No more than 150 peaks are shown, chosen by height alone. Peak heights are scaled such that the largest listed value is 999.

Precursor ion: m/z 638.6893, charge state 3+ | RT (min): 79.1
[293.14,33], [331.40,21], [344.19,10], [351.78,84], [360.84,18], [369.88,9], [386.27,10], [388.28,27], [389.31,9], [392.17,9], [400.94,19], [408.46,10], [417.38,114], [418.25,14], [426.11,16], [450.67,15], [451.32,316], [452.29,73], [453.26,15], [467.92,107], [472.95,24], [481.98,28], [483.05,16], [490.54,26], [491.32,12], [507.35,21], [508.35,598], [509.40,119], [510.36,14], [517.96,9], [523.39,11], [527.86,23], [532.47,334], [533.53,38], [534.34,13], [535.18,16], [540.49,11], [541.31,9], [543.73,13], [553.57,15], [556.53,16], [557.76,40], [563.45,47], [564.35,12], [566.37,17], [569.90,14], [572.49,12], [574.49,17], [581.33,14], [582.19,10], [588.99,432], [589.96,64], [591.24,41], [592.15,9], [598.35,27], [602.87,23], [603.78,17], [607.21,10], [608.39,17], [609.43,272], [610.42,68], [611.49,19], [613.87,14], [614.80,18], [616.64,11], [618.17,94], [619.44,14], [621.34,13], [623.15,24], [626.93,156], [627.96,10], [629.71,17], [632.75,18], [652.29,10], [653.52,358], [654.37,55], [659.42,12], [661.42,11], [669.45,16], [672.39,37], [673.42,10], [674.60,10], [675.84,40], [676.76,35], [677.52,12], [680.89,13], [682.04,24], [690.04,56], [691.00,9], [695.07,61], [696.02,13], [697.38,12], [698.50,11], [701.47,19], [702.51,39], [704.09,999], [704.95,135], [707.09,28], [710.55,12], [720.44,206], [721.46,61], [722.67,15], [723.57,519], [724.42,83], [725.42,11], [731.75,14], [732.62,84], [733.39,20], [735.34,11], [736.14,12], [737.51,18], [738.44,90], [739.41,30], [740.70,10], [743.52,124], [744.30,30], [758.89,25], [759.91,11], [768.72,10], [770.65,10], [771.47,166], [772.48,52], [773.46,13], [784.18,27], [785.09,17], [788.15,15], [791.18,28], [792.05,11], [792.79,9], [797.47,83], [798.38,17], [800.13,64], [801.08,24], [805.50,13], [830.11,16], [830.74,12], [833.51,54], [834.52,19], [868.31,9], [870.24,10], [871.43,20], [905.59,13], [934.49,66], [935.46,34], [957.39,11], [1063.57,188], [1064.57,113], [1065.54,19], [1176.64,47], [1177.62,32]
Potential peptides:
  [+304.2071]-YGFVYELETGK[+304.2071] [confident, 99%]
PTMs: a TMTpro tag on the N-terminus and a TMTpro tag on K11
Calculated monoisotopic mass: 1913.0432 Da
Error: +1.5 ppm
Explained intensity: 67%
Source protein: Phosducin (PDC, P20941)
Location: 111-121
Protein's organism: Homo sapiens
Order not fixed by the main ion series: Y1-F3
Fragment ions:
b9^2+	704.09
y2	508.35
b10-H2O^2+ or y10^2+	723.57
b7^2+	588.99
b8^2+	653.52
b6^2+	532.47
y1	451.32
y3	609.43
y4-H2O	720.44
b6	1063.57
b4	771.47
a4	743.52
y2 13C	509.40
y5-H2O^2+	417.38
b6 13C	1064.57
b5^2+	467.92
y4	738.44
b10^2+	732.62
y1 13C	452.29
y3 13C	610.42
b5	934.49
y5-H2O	833.51
b4 13C	772.48
b7	1176.64
b3	672.39
b5 13C	935.46
b7 13C	1177.62
y4 13C	739.41
b2-H2O	507.35
y5-H2O 13C	834.52
b3 13C	673.42

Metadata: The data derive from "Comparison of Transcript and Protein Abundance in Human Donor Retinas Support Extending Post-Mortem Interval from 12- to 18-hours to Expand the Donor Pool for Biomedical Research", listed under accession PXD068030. organism=Homo sapiens. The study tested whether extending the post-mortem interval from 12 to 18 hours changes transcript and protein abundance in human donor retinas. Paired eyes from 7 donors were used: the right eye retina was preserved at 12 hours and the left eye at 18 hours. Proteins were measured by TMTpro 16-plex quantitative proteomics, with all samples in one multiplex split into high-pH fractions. The sample: material: retina (macular punch inferior to fovea); mixed in multiplex: post-mortem interval 12 h and 18 h, 7 donors; fraction: high pH fraction 30% acetonitrile. The sample was digested using trypsin. Measured on Orbitrap Eclipse (CID). Fragment m/z values are accurate only to about 0.5.